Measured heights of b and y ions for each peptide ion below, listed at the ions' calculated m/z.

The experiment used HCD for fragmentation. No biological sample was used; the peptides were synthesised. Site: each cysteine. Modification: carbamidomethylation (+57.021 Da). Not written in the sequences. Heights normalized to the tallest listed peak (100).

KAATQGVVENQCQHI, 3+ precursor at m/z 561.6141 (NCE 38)
* [132.102 3] y1
* [200.139 3] b2
* [250.645 9] b5++
* [269.161 94] y2
* [271.176 12] b3
* [279.156 13] b6++
* [328.690 3] b7++
* [343.158 5] y5++
* [372.224 11] b4
* [397.219 14] y3
* [500.283 18] b5
* [557.304 99] b6
* [656.373 100] b7
* [685.309 9] y5
* [755.441 26] b8
* [799.352 27] y6
* [884.484 5] b9
* [928.394 19] y7
* [998.527 2] b10
* [1027.463 12] y8

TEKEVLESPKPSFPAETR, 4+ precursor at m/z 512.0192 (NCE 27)
* [175.119 2] y1
* [231.098 4] b2
* [276.167 12] y2
* [287.153 100] y5++
* [350.697 1] b6++
* [359.193 1] b3
* [360.687 1] y6++
* [405.209 25] y3
* [406.216 5] y11+++
* [415.219 2] b7++
* [458.735 2] b8++
* [476.246 39] y4
* [488.235 4] b4
* [516.777 2] y9++
* [565.304 5] y10++
* [573.299 55] y5
* [587.304 17] b5
* [605.660 2] y16+++
* [608.820 7] y11++
* [663.351 22] b12++
* [673.341 8] y12++
* [700.388 10] b6
* [736.885 27] b13++
* [829.430 14] b7
* [904.452 6] y8
* [916.462 5] b8

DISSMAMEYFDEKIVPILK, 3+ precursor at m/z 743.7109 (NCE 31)
* [147.113 25] y1
* [229.118 69] b2
* [260.197 36] y2
* [316.150 17] b3
* [373.281 6] y3
* [470.334 100] y4
* [569.402 17] y5
* [601.363 8] y10++
* [682.486 8] y6
* [682.895 14] y11++
* [747.416 22] y12++
* [810.581 6] y7
* [812.936 31] y13++
* [848.455 36] y14++
* [913.975 22] y15++
* [939.624 11] y8
* [957.491 17] y16++
* [1001.007 28] y17++
* [1054.651 11] y9
* [1201.719 19] y10
* [1364.782 11] y11

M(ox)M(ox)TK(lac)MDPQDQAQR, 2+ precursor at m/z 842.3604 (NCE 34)
* [175.119 21] y1
* [295.078 6] b2
* [373.183 5] y6++
* [479.223 10] y8++
* [502.273 5] y4
* [842.411 100] y7
* [957.438 7] y8
* [1088.479 7] y9
* [1389.643 6] y11

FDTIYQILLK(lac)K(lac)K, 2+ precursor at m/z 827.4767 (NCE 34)
* [147.113 27] y1
* [263.103 100] b2
* [347.229 73] y2
* [364.150 76] b3
* [477.234 8] b4
* [547.345 82] y3
* [660.429 54] y4
* [768.356 6] b6
* [773.513 61] y5
* [886.597 48] y6
* [1014.656 33] y7
* [1177.719 79] y8

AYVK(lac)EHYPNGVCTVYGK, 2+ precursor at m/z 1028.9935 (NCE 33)
* [147.113 22] y1
* [204.134 67] y2
* [235.108 48] b2
* [334.176 14] b3
* [367.198 100] y3
* [466.266 15] y4
* [534.292 11] b4
* [567.314 14] y5
* [616.291 8] b10++
* [663.335 19] b5
* [800.394 53] b6
* [911.943 5] y15++
* [963.457 57] b7
* [1174.553 6] b9
* [1231.574 11] b10
* [1330.643 19] b11

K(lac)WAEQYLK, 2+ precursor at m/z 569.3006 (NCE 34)
* [147.113 22] y1
* [260.197 15] y2
* [358.174 1] b5++
* [387.203 25] b2
* [423.260 15] y3
* [458.240 10] b3
* [551.319 16] y4
* [587.282 6] b4
* [680.361 19] y5
* [715.341 6] b5
* [751.398 100] y6
* [878.404 4] b6
* [937.478 50] y7

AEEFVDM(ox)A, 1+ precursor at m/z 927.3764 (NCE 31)
* [201.087 74] b2
* [237.090 36] y2
* [330.130 100] b3
* [352.117 46] y3
* [451.186 19] y4
* [477.198 58] b4
* [576.266 14] b5
* [598.254 7] y5
* [691.293 11] b6

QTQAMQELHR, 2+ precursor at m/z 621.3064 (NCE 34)
* [175.119 55] y1
* [230.114 21] b2
* [312.178 31] y2
* [341.685 2] y5++
* [358.172 6] b3
* [407.205 6] y6++
* [425.262 33] y3
* [429.209 3] b4
* [442.724 5] y7++
* [506.753 2] y8++
* [554.305 35] y4
* [557.277 3] y9++
* [682.363 69] y5
* [813.404 87] y6
* [884.441 100] y7
* [1012.499 82] y8
* [1113.547 15] y9

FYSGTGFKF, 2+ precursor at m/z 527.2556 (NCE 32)
* [166.086 50] y1
* [294.181 46] y2
* [311.139 23] b2
* [441.250 11] y3
* [498.271 9] y4
* [599.319 12] y5
* [656.340 18] y6
* [743.372 100] y7
* [888.425 7] b8
* [906.436 30] y8

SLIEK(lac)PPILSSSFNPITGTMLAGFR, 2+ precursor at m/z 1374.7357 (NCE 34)
* [175.119 69] y1
* [201.123 72] b2
* [314.207 72] b3
* [379.209 27] y3
* [443.250 68] b4
* [450.246 24] y4
* [643.366 18] b5
* [852.440 33] y8
* [953.487 33] y9
* [1053.556 43] y20++
* [1163.624 100] y11
* [1277.667 28] y12
* [1511.767 30] y14
* [1685.832 40] y16
* [1798.916 41] y17